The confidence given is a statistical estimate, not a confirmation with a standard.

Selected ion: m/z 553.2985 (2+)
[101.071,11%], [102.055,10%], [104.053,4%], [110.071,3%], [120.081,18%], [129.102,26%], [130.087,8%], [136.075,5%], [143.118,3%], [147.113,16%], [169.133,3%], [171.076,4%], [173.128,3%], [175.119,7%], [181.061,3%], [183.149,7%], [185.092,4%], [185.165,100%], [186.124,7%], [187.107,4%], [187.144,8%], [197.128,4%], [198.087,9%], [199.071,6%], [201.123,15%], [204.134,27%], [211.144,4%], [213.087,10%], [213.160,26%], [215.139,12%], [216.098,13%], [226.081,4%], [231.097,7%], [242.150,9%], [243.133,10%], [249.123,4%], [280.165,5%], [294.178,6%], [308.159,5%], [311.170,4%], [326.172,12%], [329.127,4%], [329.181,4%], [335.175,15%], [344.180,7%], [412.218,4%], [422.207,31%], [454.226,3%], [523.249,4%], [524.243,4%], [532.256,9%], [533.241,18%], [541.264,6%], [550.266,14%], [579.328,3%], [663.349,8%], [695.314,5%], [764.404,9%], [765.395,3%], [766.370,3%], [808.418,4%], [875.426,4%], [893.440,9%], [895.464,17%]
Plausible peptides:
1. VLETIQSMGK (99%)
PTMs: none
Monoisotopic mass: 1104.5849 Da
Precursor mass error: -2.2 ppm
Share of listed intensity explained: 74%
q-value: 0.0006
Protein match: 26S proteasome non-ATPase regulatory subunit 11 (Rpn6, Q7KLV9)
Position in protein: 400-409
Measured neutral mass: 1104.582 Da
Order not fixed by the main ion series: V1-L2
Annotation: immonium Q = 101.071 | immonium E = 102.055 | immonium M = 104.053 | y1-H2O = 129.102 | y1-NH3 = 130.087 | y1 = 147.113 | a2 = 185.165 | y2-H2O = 186.124 | y2-NH3 = 187.107 | int. TI-CO = 187.144 | int. TI-H2O = 197.128 | int. QS-H2O = 198.087 | y2 = 204.134 | int. ET-H2O = 213.087 | b2 = 213.160 | int. TI = 215.139 | int. QS = 216.098 | int. ET = 231.097 | int. IQ = 242.150 | int. LE = 243.133 | int. IQS-H2O = 311.170 | int. LET-H2O = 326.172 | int. IQS = 329.181 | y3 = 335.175 | int. LET = 344.180 | y4 = 422.207 | y5-H2O = 532.256 | y5-NH3 = 533.241 | y5 = 550.266 | y6 = 663.349 | y7 = 764.404 | y8-H2O = 875.426 | y8 = 893.440

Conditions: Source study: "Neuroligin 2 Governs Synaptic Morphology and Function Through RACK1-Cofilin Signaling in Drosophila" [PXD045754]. Sample from Drosophila melanogaster. Sample details: extract: affinity pull-down. Protease: trypsin. Note that the data were acquired on Q Exactive with HCD fragmentation.